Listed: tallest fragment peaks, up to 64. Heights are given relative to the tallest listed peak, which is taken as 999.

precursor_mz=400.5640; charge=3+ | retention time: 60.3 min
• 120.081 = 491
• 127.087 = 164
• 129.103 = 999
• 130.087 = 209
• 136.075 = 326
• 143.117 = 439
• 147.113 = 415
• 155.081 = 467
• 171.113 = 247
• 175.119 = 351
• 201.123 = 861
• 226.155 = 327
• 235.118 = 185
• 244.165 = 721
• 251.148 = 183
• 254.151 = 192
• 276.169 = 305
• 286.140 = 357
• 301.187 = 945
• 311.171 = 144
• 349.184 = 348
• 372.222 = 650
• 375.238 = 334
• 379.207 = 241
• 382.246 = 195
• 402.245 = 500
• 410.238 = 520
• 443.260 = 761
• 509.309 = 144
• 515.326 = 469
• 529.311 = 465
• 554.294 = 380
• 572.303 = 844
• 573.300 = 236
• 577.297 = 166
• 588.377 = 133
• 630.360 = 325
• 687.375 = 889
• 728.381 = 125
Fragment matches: Imm-F (120.081), int PG-CO (127.087), y_1-H2O (129.103), y_1-NH3 (130.087), y_1 (147.113), int PG (155.081), y_2-H2O (226.155), y_2 (244.165), int VPG (254.151), b_2 (276.169), int GVE (286.140), y_3 (301.187), y_4 (372.222), b_3 (375.238), int KVPG (382.246), y_5 (443.260), b_5 (529.311), y_6-H2O (554.294), y_6 (572.303), y_8 (728.381)
Leading candidate: FKVPGVEAAGPK (prob. 99%)
Modified residues: none
Formula: C56H90N14O15
Theoretical neutral mass: 1198.6710 Da
Bonds covered: 10 of 11
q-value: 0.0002
Source protein: AHNAK nucleoprotein (Ahnak, A0ABK0LFP9)
Residues: 4945-4956
Residues whose order the peaks leave open: F1-K2

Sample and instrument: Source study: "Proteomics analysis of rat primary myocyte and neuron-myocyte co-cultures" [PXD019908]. The sample under study is from Rattus norvegicus. The sample: material: neonatal cardiomyocyte and sympathetic neuron co-culture cells; treatment: co-culture with sympathetic stellate neurons. enzyme=trypsin. Tandem mass spectra were obtained on Q Exactive.